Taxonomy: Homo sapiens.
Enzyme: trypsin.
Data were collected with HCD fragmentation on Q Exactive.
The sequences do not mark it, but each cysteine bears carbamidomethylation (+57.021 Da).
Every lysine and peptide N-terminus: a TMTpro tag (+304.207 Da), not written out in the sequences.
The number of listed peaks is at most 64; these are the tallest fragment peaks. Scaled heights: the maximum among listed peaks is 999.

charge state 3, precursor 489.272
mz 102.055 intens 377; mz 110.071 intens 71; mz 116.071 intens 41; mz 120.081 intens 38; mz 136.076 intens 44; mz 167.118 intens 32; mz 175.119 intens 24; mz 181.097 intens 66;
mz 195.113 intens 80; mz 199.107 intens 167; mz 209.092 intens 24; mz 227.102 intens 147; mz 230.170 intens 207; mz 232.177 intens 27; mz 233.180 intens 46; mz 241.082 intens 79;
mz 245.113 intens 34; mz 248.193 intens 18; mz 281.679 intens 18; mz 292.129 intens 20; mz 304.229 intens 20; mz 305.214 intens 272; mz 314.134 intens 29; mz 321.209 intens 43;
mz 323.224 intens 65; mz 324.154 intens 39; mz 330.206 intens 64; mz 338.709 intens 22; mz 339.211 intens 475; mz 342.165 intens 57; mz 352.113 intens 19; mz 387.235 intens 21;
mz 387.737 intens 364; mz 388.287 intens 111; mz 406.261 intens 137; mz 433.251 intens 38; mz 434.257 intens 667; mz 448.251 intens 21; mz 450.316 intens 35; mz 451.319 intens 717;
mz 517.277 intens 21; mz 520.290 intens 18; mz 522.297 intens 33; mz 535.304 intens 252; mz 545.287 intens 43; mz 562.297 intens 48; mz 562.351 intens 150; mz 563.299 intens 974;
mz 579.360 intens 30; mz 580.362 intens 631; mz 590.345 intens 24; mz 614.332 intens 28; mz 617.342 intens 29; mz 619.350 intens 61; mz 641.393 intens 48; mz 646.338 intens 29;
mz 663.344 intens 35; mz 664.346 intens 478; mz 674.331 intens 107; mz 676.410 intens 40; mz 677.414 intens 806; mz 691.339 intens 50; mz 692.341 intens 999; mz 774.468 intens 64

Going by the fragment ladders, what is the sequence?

Since the precursor at m/z 489.272 has charge 3+, its neutral mass is 1464.794 Da.

y ions, from the C-terminus, starting at water plus a proton (19.018):
y1 451.319: +432.301 = K(+304.21)
y2 580.362: +129.043 = E
y3 677.414: +97.052 = P
y4 774.468: +97.054 = P
Final y -> MH+: 691.33 = a gap, left open

Reading the b ions from the N-terminus, with a proton (1.007) as the start:
b1 434.257: +433.250 = E with the terminal +304.21
b2 563.299: +129.042 = E
b3 692.341: +129.042 = E

The matching peptide is EEEPPEK; 1464.796 Da is its calculated mass.

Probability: 98%
Peak labels: 451.319 is y1 +K; 580.362 is y2 +E; 677.414 is y3 +P; 339.211 is y3++; 774.468 is y4 +P; 387.737 is y4++; 434.257 is b1 +E; 563.299 is b2 +E; 692.341 is b3 +E; 562.351 is y2-H2O; 281.679 is y2-H2O++; 330.206 is y3-H2O++; 545.287 is b2-H2O; 674.331 is b3-H2O; 406.261 is a1; 535.304 is a2; 664.346 is a3; 167.118 is internal-PP-CO; 195.113 is internal-PP; 199.107 is internal-EP-CO; 209.092 is internal-EP-H2O; 227.102 is internal-EP; 324.154 is internal-EPP; 102.055 is imm(E); 305.214 is intact tag